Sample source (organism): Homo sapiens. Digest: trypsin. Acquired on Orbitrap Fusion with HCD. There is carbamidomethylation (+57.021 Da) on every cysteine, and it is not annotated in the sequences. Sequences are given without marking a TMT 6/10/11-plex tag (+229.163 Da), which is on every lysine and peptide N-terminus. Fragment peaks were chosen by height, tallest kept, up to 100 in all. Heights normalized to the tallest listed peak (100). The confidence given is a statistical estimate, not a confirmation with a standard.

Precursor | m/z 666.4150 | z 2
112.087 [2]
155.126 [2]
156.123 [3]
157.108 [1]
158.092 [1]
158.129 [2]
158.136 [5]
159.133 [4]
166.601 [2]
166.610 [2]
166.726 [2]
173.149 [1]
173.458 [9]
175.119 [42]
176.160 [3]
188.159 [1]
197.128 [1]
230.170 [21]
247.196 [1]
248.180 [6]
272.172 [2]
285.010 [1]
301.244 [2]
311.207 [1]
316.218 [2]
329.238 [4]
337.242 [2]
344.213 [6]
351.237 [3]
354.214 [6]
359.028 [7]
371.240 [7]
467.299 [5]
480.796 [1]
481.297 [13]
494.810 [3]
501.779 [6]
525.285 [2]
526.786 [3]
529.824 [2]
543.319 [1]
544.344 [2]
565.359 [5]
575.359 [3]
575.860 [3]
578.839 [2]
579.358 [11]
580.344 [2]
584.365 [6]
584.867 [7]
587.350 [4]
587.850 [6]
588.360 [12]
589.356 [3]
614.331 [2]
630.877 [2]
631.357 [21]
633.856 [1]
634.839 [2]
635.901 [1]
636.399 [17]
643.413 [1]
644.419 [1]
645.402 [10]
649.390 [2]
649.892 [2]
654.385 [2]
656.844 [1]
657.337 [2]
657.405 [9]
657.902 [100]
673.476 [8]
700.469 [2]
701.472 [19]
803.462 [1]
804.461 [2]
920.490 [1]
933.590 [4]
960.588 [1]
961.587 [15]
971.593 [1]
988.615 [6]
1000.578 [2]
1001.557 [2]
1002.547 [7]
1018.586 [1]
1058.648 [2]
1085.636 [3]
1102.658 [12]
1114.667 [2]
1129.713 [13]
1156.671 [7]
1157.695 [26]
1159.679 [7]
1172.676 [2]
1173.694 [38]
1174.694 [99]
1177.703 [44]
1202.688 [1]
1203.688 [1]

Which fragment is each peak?
175.12 -> y1 +R | 371.24 -> y3 +PV | 631.36 -> y5 +PY | 988.62 -> y6 +K | 494.81 -> y6^2 | 344.21 -> b1 +N | 701.47 -> b2 +K | 961.59 -> b4 +PY | 481.30 -> b4^2 | 1058.65 -> b5 +P | 529.82 -> b5^2 | 579.36 -> b6^2 +V | 157.11 -> y1-H2O | 158.09 -> y1-NH3 | 354.21 -> y3-NH3 | 614.33 -> y5-NH3 | 971.59 -> y6-NH3 | 316.22 -> a1 | 673.48 -> a2 | 933.59 -> a4 | 657.41 -> p-H2O^2 | 657.90 -> p-NH3^2 | 112.09 -> imm R-NH3 | 230.17 -> intact tag

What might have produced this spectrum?
NKPYPVR (high, 90%)

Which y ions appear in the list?
y1, y3, y5 and y6.